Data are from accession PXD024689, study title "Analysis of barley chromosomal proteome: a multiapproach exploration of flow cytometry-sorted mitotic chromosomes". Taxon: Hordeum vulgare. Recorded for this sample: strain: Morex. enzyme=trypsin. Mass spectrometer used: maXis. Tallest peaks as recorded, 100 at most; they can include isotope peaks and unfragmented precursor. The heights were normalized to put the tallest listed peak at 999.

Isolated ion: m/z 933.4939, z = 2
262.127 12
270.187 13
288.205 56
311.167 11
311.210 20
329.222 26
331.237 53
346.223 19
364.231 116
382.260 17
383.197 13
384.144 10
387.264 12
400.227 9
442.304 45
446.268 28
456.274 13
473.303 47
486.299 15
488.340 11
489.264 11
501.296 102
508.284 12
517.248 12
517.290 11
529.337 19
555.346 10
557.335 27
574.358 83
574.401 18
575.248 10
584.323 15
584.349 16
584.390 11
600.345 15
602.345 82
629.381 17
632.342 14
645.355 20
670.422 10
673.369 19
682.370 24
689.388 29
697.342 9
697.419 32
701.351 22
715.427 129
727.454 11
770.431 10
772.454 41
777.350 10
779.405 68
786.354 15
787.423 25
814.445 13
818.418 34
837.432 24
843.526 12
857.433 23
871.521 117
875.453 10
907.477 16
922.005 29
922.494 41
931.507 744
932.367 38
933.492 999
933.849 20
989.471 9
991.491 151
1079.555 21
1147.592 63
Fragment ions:
331.237,y3+ +LAK
446.268,y4+ +D
574.358,y5+ +K
689.388,y6+ +D
875.453,y7+ +W
1079.555,y9+ +FG
329.222,b3+ +SKI
442.304,b4+ +L
529.337,b5+ +S
787.423,b7+ +EE
557.335,y5-NH3+
311.210,b3-H2O+
933.492,precursor++
Shortlist:
* SKILSEEFGWDKDLAK	very strong, 99%
Mods: none
Chemical formula: C85H132N20O27
Explained intensity: 36%
Bonds covered: 9 of 15
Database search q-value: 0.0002
Stretches of unproven order: S1-I3, F8-G9, L14-K16